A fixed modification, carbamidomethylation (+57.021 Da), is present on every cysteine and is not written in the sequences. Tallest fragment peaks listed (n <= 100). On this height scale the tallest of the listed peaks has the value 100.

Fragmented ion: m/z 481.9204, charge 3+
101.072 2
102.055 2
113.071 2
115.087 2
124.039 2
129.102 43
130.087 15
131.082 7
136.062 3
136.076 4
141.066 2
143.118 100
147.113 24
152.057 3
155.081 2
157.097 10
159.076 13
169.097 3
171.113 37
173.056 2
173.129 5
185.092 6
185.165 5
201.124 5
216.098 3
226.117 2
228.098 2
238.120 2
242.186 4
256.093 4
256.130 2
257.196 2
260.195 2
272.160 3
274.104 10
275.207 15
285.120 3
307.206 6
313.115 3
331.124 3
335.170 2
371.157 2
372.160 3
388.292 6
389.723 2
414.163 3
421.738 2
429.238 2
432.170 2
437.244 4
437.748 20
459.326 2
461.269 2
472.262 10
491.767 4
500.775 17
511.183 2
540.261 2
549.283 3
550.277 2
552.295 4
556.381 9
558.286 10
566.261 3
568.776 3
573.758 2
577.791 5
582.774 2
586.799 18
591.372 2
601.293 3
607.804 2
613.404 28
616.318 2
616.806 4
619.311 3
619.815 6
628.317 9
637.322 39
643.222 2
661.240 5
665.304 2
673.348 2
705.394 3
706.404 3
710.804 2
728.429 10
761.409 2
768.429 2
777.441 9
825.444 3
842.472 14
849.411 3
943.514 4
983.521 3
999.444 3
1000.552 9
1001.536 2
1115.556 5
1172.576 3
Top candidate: AVTGDGTNDGPALKK
Match confidence: 99%
PTMs: none
Formula: C60H102N18O23
Monoisotopic mass: 1442.7365 Da
Precursor mass error: +2.0 ppm
Matched intensity: 75%
Backbone bonds with an ion: 13 of 14
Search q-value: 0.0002
Specificity: one end was not made by the enzyme
Fragment matches:
- 147.113: y1
- 275.207: y2
- 388.292: y3
- 459.326: y4
- 556.381: y5
- 613.404: y6
- 307.206: y6^2+
- 728.429: y7
- 842.472: y8
- 421.738: y8^2+
- 943.514: y9
- 472.262: y9^2+
- 1000.552: y10
- 500.775: y10^2+
- 1115.556: y11
- 558.286: y11^2+
- 1172.576: y12
- 586.799: y12^2+
- 637.322: y13^2+
- 171.113: b2
- 272.160: b3
- 129.102: y1-H2O
- 130.087: y1-NH3
- 257.196: y2-H2O
- 825.444: y8-NH3
- 983.521: y10-NH3
- 491.767: y10-H2O^2+
- 549.283: y11-H2O^2+
- 577.791: y12-H2O^2+
- 628.317: y13-H2O^2+
- 143.118: a2
- 131.082: int(TG-CO)
- 141.066: int(TG-H2O)
- 155.081: int(GP)
- 159.076: int(TG)
- 169.097: int(PA)
- 173.056: int(GD)
- 173.129: int(VT-CO)
- 201.124: int(VT)
- 216.098: int(TN)
- 226.117: int(GPA)
- 242.186: int(LK)
- 256.093: int(TGD-H2O)
- 274.104: int(TGD)
- 313.115: int(TND-H2O)
- 331.124: int(TND)

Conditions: Origin (species): Homo sapiens. Sarkosyl-insoluble pellets dissolved in hexafluoroisopropanol, dried, reduced/alkylated in urea, digested with Lys-C then trypsin, desalted on C18/Poros R3 stage tips; label-free LC-MS/MS on Q Exactive Plus Orbitrap. Experimental condition: material: brain; extract: sarkosyl-insoluble fraction; method: label-free LC-MS/MS, Q Exactive Plus. enzyme=trypsin. Ions fragmented via HCD.